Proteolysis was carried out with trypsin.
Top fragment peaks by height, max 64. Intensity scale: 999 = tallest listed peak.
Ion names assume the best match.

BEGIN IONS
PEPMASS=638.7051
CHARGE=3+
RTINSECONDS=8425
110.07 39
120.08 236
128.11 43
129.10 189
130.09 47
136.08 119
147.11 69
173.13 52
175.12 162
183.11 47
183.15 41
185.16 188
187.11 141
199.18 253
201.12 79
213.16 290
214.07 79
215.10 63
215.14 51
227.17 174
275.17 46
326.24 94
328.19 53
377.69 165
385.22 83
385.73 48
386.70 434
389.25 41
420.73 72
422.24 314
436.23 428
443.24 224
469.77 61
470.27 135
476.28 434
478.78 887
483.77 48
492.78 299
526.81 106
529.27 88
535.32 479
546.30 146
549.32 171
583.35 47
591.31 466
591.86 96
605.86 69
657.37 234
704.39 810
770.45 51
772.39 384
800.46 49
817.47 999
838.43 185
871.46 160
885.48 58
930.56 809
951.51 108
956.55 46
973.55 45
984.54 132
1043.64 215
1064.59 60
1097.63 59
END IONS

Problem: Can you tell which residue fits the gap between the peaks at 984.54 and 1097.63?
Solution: Spacing 113.09 -> leucine or isoleucine (L/I), residue mass 113.08.

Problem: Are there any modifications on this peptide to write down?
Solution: No, there is none to report.

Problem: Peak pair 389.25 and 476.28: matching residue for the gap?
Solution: The difference is 87.03, which corresponds to serine (S), residue mass 87.03.

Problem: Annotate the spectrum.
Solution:
m/z 175.12: y1
m/z 389.25: y3
m/z 476.28: y4
m/z 591.31: y5
m/z 704.39: y6
m/z 817.47: y7
m/z 930.56: y8
m/z 1043.64: y9
m/z 385.22: b3
m/z 529.27: b5
m/z 657.37: b6
m/z 772.39: b7
m/z 386.70: b7^2
m/z 871.46: b8
m/z 436.23: b8^2
m/z 984.54: b9
m/z 492.78: b9^2
m/z 1097.63: b10
m/z 549.32: b10^2
m/z 605.86: b11^2
m/z 120.08: b2-NH3^2
m/z 377.69: b7-H2O^2
m/z 483.77: b9-H2O^2
m/z 956.55: a9
m/z 173.13: int. SI-CO
m/z 183.11: int. SI-H2O
m/z 185.16: int. VI-CO
m/z 187.11: int. DV-CO
m/z 199.18: int. II-CO
m/z 201.12: int. SI
m/z 213.16: int. VI
m/z 215.10: int. DV
m/z 215.14: int. IT
m/z 227.17: int. II
m/z 326.24: int. VII
m/z 328.19: int. DVI

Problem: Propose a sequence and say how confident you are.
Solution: {"RVESGKDVIILLDSITR": "99%"}

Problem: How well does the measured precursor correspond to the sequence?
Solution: The theoretical value, m/z 638.7055, yields a relative error of -0.6 ppm.

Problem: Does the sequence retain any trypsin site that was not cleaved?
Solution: 2, C-terminal to R1 and K6.